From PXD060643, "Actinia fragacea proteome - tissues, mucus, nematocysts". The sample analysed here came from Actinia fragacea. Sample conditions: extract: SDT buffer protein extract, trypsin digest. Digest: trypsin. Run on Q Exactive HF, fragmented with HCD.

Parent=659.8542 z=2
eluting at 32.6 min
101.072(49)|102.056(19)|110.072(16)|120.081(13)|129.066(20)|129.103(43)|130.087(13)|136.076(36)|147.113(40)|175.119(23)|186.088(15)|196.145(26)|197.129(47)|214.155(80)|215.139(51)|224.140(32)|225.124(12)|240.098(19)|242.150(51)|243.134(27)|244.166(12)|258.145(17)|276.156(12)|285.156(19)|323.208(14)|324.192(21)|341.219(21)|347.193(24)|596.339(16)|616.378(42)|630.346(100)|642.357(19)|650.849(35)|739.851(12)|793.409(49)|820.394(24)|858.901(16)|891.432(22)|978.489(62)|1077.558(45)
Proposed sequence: QLVGQYPSVAEK, 0.99
Elemental formula: C59H95N15O19; Monoisotopic mass: 1317.6929 Da; Bonds covered: 7 of 11; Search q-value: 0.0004; Order not shown by the fragments: Q1-L2, G4-Q5, P7-V9
Annotation: y(1) +K (147.113) | y(2) +E (276.156) | y(3) +A (347.193) | y(6) +PSV (630.346) | y(7) +Y (793.409) | y(9) +GQ (978.489) | y(10) +V (1077.558) | b(2) +QL (242.150) | b(3) +V (341.219) | y(1)-H2O (129.103) | y(1)-NH3 (130.087) | y(2)-H2O (258.145) | b(2)-H2O (224.140) | b(2)-NH3 (225.124) | b(3)-H2O (323.208) | b(3)-NH3 (324.192) | a(1) (101.072) | a(2) (214.155) | p-H2O(2+) (650.849) | GQ internal (186.088) | VGQ internal (285.156) | imm. E (102.056) | imm. Y (136.076)